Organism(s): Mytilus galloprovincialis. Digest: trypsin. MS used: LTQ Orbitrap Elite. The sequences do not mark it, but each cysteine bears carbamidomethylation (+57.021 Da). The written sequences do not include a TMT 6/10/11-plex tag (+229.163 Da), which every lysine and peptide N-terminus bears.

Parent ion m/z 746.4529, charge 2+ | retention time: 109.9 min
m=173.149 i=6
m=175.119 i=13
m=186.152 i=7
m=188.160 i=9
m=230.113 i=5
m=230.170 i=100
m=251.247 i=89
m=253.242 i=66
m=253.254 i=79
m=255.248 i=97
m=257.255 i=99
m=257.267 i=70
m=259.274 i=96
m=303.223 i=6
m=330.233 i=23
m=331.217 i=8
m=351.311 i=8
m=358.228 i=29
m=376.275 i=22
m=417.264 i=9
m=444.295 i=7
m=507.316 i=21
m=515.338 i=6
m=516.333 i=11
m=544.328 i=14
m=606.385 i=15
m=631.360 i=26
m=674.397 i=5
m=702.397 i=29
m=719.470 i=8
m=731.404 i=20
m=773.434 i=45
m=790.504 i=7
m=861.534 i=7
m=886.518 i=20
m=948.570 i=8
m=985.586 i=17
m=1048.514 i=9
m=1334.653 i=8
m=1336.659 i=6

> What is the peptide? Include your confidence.
- QSVSAALVMK	0.99

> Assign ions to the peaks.
230.113 = int(SAA), 230.170 = whole tag, 330.233 = a1, 358.228 = b1, 376.275 = y1, 417.264 = a2, 507.316 = y2, 516.333 = a3, 544.328 = b3, 606.385 = y3, 631.360 = b4, 702.397 = b5, 719.470 = y4, 773.434 = b6, 790.504 = y5, 861.534 = y6, 886.518 = b7, 948.570 = y7, 985.586 = b8

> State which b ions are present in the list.
b1, b3, b4, b5, b6, b7 and b8.

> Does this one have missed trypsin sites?
None.

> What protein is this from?
Vitellinogen open beta-sheet domain-containing protein (MGAL_10B011716, A0A8B6HL13), residues 670 to 679 (other genes whose proteins hold it: 1).

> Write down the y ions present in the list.
y1, y2, y3, y4, y5, y6 and y7.